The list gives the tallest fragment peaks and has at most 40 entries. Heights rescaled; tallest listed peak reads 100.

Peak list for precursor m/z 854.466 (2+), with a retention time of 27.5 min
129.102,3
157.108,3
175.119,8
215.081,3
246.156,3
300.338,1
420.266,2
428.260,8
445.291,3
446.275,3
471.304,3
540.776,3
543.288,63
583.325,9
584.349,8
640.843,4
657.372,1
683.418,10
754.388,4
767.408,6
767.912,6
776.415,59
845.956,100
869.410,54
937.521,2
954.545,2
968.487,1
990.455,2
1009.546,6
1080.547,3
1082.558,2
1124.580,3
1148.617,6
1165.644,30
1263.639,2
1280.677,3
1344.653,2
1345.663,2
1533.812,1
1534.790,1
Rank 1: LTGRDPNDVRPIQAR [99%]
Modifications: none
Calculated mass: 1706.9176 Da
Share of listed intensity explained: 76%
From protein: Pinin (Pnn, O35691)
Position in protein: 29-43
Species: Mus musculus
Neutral mass: 1706.917 Da
Fragment annotation: 175.119 y1 | 246.156 y2 | 584.349 y5 | 420.266 y7++ | 954.545 y8 | 1165.644 y10 | 583.325 y10++ | 1280.677 y11 | 640.843 y11++ | 428.260 b4 | 543.288 b5 | 754.388 b7 | 869.410 b8 | 968.487 b9 | 1124.580 b10 | 1533.812 b14 | 767.408 b14++ | 157.108 y1-H2O | 937.521 y8-NH3 | 1148.617 y10-NH3 | 1263.639 y11-NH3 | 845.956 precursor-NH3++ | 767.912 b14++ 13C

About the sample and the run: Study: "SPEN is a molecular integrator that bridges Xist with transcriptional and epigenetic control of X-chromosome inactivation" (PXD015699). In terms of species, the sample is from Mus musculus. Sample details: material: nuclear extract; extract: GFP-trap immunoprecipitate. Proteins were cut into peptides with trypsin. How were the spectra acquired? On Q Exactive HF-X, using HCD.